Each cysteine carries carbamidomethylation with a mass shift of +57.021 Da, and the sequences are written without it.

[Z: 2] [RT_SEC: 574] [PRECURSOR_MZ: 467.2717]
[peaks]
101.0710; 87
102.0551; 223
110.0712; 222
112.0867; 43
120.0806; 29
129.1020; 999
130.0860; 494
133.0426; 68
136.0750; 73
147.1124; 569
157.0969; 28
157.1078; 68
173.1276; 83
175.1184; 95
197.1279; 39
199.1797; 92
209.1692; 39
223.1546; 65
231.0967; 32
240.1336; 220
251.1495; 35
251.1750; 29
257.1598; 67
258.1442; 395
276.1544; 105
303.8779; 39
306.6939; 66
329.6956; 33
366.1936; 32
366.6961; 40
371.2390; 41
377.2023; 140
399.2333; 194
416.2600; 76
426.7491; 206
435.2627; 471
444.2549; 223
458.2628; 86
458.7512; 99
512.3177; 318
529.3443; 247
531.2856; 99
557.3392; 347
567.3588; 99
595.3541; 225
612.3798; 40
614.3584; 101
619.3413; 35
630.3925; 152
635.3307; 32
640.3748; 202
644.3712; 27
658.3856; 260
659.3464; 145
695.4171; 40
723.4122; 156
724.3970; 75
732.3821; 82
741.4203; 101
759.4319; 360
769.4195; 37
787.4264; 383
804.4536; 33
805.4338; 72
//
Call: KVSNKTEK, fair; else RSSLLTEK, speculative
Marked peaks for the leading candidate: imm. E 102.0551, y1-18 129.1020, y1-17 130.0860, y1 147.1124, y2-18 258.1442, y2 276.1544, b6^2 329.6956, y3 377.2023, prec-18^2 458.2628, prec-17^2 458.7512, a5 529.3443, b5 557.3392, y5 619.3413, a6 630.3925, b6-18 640.3748, b6 658.3856, a7 759.4319, b7-18 769.4195, b7 787.4264, y7 805.4338

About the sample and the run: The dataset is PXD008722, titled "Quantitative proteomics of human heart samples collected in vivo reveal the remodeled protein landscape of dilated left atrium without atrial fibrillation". The sample under study is from Homo sapiens. Recorded for this sample: material: right atrium biopsy; clinical group: mitral valve regurgitation; fraction: 11. The protease used was trypsin. Fragment spectra were generated by HCD and measured on Q Exactive.